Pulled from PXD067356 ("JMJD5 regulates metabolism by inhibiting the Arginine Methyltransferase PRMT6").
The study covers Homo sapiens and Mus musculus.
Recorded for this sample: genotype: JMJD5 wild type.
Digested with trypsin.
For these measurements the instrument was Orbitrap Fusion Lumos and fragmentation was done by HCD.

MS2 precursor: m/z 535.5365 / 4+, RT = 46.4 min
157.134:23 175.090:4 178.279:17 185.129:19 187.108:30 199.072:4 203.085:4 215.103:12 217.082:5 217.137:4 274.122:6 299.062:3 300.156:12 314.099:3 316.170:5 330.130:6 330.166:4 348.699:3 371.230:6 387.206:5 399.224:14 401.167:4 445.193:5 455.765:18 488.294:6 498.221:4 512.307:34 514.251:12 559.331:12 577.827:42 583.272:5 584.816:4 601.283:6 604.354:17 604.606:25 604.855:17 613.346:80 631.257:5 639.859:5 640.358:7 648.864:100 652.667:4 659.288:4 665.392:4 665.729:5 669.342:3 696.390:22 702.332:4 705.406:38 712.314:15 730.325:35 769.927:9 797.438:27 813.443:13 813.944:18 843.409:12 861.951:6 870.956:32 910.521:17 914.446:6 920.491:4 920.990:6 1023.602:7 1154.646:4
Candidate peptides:
1. LADVDSELAAMLLTHARQGK (99%)
Mass error: +0.7 ppm
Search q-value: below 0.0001
From protein: Nephrocystin-4 (NPHP4, O75161)
Taxon: Homo sapiens
Precursor neutral mass: 2138.117 Da
Stretches of unproven order: L1-A2, R17-K20
Peaks accounted for:
m/z 157.134: a2
m/z 175.090: int(AM-CO)
m/z 185.129: b2
m/z 187.108: y2-NH3
m/z 199.072: int(SE-H2O)
m/z 203.085: int(AM)
m/z 215.103: int(DV)
m/z 217.082: int(SE)
m/z 274.122: int(AAM)
m/z 300.156: b3
m/z 316.170: int(AML)
m/z 330.130: int(DVD)
m/z 330.166: int(SEL)
m/z 348.699: y6++
m/z 371.230: a4
m/z 387.206: int(LAAM)
m/z 399.224: b4
m/z 401.167: int(ADVD)
m/z 445.193: int(DSEL)
m/z 455.765: y8++
m/z 488.294: y4
m/z 512.307: y9++
m/z 514.251: b5
m/z 559.331: y5
m/z 577.827: y10++
m/z 583.272: b6-H2O
m/z 601.283: b6
m/z 613.346: y11++
m/z 639.859: y12-H2O++
m/z 640.358: y12-H2O++ iso1
m/z 648.864: y12++
m/z 696.390: y6
m/z 702.332: a7
m/z 705.406: y13++
m/z 712.314: b7-H2O
m/z 730.325: b7
m/z 769.927: y14++
m/z 797.438: y7
m/z 813.443: y15++
m/z 813.944: y15++ iso1
m/z 843.409: b8
m/z 861.951: y16-H2O++
m/z 870.956: y16++
m/z 910.521: y8
m/z 914.446: b9
m/z 920.491: y17++
m/z 920.990: y17++ iso1
m/z 1023.602: y9
m/z 1154.646: y10